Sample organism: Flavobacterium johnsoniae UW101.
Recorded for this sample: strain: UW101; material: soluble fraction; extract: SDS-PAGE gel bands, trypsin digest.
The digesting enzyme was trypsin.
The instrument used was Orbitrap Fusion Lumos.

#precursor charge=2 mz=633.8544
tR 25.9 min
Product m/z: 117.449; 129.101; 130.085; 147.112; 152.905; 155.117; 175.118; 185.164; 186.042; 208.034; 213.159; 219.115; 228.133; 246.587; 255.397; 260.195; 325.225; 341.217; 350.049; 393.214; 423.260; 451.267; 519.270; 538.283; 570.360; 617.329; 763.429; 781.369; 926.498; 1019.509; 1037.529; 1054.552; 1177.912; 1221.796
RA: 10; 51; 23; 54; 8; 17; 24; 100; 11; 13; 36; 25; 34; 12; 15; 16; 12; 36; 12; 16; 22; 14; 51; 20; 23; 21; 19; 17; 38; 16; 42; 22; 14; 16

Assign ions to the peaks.
y1-H2O = 129.101; y1-NH3 = 130.085; y1 = 147.112; a2 = 185.164; b2 = 213.159; internal VQ = 228.133; y2 = 260.195; b3 = 341.217; y3 = 423.260; y8-NH3++ = 519.270; y4 = 538.283; y6 = 763.429; y7 = 926.498; y8-NH3 = 1037.529; y8 = 1054.552

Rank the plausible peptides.
LVQYKPN(deam)YIK
Conf.: 95%

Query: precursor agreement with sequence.
The calculated m/z is 633.8583, so the error is -6.1 ppm.

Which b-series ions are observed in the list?
b2 and b3.

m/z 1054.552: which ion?
That's y8 at m/z 1054.552, in other words the last 8 residues (QYKPNYIK), charge 1+.

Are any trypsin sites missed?
Missed sites: 0.